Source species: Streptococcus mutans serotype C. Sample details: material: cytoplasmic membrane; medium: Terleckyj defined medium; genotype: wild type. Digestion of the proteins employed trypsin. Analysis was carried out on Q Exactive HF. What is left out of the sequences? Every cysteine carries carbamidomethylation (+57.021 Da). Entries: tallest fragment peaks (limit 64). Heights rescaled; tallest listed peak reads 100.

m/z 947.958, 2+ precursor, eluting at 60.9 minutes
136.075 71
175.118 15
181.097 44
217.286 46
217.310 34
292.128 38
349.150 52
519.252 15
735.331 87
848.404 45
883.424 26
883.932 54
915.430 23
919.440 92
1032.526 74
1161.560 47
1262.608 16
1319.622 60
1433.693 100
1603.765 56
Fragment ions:
175.118: y1
519.252: y4
735.331: y6
848.404: y7
919.440: y8
1032.526: y9
1161.560: y10
1262.608: y11
1319.622: y12
1433.693: y13
1603.765: y15
292.128: b2
349.150: b3
136.075: Y immonium
ID: YQGLNGTEIAISESQER
Probability correct: 0.99
Not ruled out: none found
Modified residues: none
Formula: C79H127N23O31
Calculated mass: 1893.9068 Da
Share of listed intensity explained: 77%
Bond coverage: 12 of 16
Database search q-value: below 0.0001
From protein: Phosphoribosylformylglycinamidine synthase (IGS65_007835, A0AAX1K1G7)
Measured neutral mass: 1893.901 Da
Residues whose order the peaks leave open: Y1-Q2, S12-E13, S14-E16